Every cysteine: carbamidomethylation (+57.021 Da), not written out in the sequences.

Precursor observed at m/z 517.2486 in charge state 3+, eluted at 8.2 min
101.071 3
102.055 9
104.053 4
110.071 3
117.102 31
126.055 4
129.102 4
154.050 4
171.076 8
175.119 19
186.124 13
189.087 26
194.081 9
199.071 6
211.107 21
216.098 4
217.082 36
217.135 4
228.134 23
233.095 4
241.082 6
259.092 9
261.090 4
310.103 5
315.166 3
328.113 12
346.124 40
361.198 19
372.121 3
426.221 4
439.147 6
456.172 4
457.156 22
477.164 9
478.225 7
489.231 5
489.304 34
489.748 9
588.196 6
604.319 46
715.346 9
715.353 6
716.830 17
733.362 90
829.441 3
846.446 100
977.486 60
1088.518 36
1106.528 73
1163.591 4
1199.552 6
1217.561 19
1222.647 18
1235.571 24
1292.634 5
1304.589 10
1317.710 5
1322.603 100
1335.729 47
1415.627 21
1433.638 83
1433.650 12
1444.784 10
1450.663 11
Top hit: VQSEEMLEDKWR
Estimated confidence: 99%
Modifications: none | Formula: C66H104N18O23S | Monoisotopic mass: 1548.7242 Da | Share of listed intensity explained: 74% | Backbone bonds with an ion: 10 of 11 | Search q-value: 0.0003 | Neutral mass: 1548.724 Da | Stretches of unproven order: D9-K10
Labelled peaks:
1322.603 y10
846.446 y6
733.362 y5
1433.638 y11-NH3
1106.528 y8
977.486 y7
604.319 y4
346.124 internal SEE
217.082 internal SE
1088.518 y8-H2O
189.087 internal SE-CO
1235.571 y9
228.134 b2
211.107 b2-NH3
175.119 y1
361.198 y2
1217.561 y9-H2O
716.830 y11-H2O^2
328.113 internal SEE-H2O
1450.663 y11
1304.589 y10-H2O
259.092 internal EE
102.055 imm(E)
477.164 internal SEEM
199.071 internal SE-H2O
715.353 y5-H2O
241.082 internal EE-H2O
261.090 internal EM
216.098 internal QS
104.053 imm(M)
233.095 internal EM-CO
315.166 b3
101.071 imm(Q)

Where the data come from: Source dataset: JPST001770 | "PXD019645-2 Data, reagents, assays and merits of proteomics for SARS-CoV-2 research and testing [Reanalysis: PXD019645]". Proteins were cut into peptides with trypsin. Instrument used: Orbitrap Fusion Lumos.